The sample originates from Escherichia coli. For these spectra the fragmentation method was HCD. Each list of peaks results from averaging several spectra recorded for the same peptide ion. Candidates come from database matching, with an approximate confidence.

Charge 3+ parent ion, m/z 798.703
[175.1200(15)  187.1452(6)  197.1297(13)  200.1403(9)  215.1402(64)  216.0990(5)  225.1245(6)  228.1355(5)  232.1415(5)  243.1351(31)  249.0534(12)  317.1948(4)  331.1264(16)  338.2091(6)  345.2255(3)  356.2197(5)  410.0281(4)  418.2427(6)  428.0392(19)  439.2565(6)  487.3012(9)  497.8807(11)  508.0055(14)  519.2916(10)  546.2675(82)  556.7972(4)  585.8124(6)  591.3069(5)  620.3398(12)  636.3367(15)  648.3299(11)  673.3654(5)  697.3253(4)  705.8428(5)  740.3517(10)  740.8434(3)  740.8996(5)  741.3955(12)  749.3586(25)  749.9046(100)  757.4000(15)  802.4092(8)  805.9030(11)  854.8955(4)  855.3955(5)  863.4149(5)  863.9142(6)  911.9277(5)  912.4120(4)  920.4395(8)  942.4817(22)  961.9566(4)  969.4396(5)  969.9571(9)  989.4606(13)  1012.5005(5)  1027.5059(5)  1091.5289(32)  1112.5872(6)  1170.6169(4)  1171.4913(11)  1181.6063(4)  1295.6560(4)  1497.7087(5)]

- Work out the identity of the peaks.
  175.12 = y1 | 215.14 = a2 | 216.10 = internal-TN | 225.12 = b2-18 | 228.14 = internal-GLG | 243.14 = b2 | 317.19 = y3 | 331.13 = internal-TND | 338.21 = b3-18 | 356.22 = b3 | 418.24 = y4 | 439.26 = b4-18 | 519.29 = y5 | 556.80 = y11(2+) | 591.31 = y12-98(2+) | 620.34 = y6 | 648.33 = y13-98(2+) | 697.33 = y13(2+) | 705.84 = y14-98(2+) | 749.36 = y15-98(2+) | 757.40 = y7 | 805.90 = y16-98(2+) | 854.90 = y16(2+) | 855.40 = y16(2+) isotope | 863.41 = y17-98(2+) | 863.91 = y17-98(2+) isotope | 912.41 = y17(2+) | 920.44 = y18-98(2+) | 942.48 = y9 | 1027.51 = y20-98(2+) | 1112.59 = y11 | 1181.61 = y12-98 | 1295.66 = y13-98 | 1497.71 = y15-98

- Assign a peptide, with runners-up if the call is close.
  EILTNDISDNS(ph)GLGQHTTTAAR (99%)